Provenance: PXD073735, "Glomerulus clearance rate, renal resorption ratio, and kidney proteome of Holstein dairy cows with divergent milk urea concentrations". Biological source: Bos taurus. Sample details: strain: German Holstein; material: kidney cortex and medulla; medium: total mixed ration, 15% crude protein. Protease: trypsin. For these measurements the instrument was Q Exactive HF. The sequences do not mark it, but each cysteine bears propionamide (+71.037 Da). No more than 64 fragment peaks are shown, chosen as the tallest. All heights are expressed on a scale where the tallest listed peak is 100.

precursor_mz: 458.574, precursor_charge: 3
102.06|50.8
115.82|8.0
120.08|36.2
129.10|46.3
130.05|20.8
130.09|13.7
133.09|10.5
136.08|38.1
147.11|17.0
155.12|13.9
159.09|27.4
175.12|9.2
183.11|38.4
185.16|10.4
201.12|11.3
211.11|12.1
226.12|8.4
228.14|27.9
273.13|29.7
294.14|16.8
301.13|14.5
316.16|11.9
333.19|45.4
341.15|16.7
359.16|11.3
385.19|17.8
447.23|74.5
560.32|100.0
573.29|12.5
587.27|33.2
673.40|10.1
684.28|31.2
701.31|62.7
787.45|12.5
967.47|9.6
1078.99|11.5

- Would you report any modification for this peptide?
  Yes. To report: deamidation on N2.

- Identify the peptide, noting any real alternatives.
  KN(deam)DVENILNWK (strong)

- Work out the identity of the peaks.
  102.06  immonium E
129.10  y1-H2O
130.09  y1-NH3
147.11  y1
159.09  immonium W
226.12  b2-H2O
228.14  int NI
273.13  int NW-CO
301.13  int NW
316.16  y2-NH3
333.19  y2
341.15  b3-H2O
359.16  b3
447.23  y3
560.32  y4
587.27  b5
673.40  y5
684.28  b6-NH3
701.31  b6
787.45  y6